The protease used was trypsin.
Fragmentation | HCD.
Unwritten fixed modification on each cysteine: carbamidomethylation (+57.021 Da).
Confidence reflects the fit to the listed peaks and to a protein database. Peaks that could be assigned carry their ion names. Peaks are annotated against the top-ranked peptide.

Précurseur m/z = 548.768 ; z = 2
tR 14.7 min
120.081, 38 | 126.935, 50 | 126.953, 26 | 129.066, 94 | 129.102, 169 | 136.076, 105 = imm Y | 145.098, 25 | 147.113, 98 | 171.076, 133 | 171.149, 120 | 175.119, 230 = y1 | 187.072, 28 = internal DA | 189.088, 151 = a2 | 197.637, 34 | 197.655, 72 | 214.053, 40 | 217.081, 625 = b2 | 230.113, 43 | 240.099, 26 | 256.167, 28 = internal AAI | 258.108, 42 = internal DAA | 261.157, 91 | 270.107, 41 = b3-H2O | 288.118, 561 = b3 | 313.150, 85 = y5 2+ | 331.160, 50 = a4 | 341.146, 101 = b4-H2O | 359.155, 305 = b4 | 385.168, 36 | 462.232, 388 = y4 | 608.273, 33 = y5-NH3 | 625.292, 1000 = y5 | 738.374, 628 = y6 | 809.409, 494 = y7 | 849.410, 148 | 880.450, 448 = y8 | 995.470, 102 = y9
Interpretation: TDAAIYGTER [99%]
Elemental formula: C46H73N13O18; Monoisotopic mass: 1095.5197 Da; Cleavages seen: 7 of 9; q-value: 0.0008; Observed mass: 1095.521 Da; Stretches of unproven order: G7-E9